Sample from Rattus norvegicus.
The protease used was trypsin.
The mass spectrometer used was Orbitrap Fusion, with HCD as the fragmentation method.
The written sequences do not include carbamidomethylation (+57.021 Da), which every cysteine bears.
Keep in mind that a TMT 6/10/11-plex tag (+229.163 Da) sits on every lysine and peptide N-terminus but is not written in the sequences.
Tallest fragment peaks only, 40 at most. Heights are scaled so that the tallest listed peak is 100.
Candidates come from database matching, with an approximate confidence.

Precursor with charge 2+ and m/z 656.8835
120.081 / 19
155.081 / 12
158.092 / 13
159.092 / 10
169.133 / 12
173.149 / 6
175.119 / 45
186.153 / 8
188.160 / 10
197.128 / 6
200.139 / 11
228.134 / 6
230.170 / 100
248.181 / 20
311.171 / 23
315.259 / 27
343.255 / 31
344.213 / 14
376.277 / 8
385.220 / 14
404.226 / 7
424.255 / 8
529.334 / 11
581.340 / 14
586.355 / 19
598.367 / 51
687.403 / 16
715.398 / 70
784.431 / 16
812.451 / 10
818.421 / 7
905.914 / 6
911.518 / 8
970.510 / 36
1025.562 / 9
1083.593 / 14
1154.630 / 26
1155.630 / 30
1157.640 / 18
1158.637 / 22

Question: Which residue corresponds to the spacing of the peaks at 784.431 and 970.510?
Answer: The gap is 186.079, which matches tryptophan (W), residue mass 186.079.

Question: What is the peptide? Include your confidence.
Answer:
1. LWGEPVNLR	high

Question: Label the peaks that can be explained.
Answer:
158.092	y1-NH3
159.092	immonium W
169.133	internal-PV-CO
175.119	y1
197.128	internal-PV
200.139	internal-NL-CO
228.134	internal-NL
230.170	whole tag
311.171	internal-PVN
315.259	a1
343.255	b1
385.220	y3-NH3
424.255	internal-PVNL
529.334	b2
581.340	y5-NH3
586.355	b3
598.367	y5
687.403	a4
715.398	b4
784.431	y7
812.451	b5
911.518	b6
970.510	y8
1025.562	b7

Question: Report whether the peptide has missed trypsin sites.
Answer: No.

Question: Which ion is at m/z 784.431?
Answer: For m/z 784.431, the assignment is y7: the last 7 residues (GEPVNLR), charge 1+.

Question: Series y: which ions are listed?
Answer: y1, y5, y7 and y8.

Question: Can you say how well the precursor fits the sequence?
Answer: Taking 656.8824 as the calculated m/z, the error equals +1.7 ppm.